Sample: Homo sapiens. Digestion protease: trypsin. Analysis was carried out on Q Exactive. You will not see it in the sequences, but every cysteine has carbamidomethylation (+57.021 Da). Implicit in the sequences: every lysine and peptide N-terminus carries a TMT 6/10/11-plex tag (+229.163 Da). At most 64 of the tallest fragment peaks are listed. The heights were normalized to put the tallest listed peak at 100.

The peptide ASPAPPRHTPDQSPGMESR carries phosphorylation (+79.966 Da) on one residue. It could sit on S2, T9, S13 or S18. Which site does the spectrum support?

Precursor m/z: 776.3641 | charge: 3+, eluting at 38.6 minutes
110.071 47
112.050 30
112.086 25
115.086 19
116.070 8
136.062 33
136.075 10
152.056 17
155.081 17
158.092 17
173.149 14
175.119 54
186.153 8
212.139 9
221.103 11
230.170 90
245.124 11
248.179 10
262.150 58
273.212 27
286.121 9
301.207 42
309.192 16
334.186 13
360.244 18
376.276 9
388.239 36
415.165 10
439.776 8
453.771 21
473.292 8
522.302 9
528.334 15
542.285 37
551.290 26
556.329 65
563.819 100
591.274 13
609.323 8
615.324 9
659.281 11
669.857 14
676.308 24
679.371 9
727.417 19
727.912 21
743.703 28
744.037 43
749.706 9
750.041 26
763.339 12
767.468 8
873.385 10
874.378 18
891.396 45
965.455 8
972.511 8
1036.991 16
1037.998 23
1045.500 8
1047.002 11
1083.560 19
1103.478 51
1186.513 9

With the modification on T9 there is a fit to y7 at 763.339, y8 at 891.396 and y10 at 1103.478; with it on S13 there is not. b2 at 388.239, b7++ at 453.771 and b4 at 556.329 can be explained by T9 but not by S2. Fits T9, not S18: y2 at 262.150, y8 at 891.396 and y10 at 1103.478. ASPAPPRHT[Phospho]PDQSPGMESR, modified at T9.

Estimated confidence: 99%
Fragment annotation:
* 563.82 = b9-H3PO4++
* 230.17 = whole tag
* 556.33 = b4
* 262.15 = y2
* 175.12 = y1
* 1103.48 = y10
* 110.07 = immonium H
* 891.40 = y8
* 744.04 = prec-H3PO4+++ isotope
* 301.21 = b1
* 388.24 = b2
* 743.70 = prec-H3PO4+++
* 273.21 = a1
* 112.09 = immonium R-NH3
* 676.31 = y6
* 453.77 = b7++
* 874.38 = y8-NH3
* 360.24 = a2
* 158.09 = y1-NH3
* 155.08 = internal PG
* 528.33 = a4
* 669.86 = b11-H3PO4++
* 763.34 = y7
* 245.12 = y2-NH3
* 659.28 = y6-NH3
* 415.17 = internal PGME
* 873.39 = y8-H2O
* 522.30 = b8++
* 1186.51 = y11-H3PO4
* 286.12 = internal PGM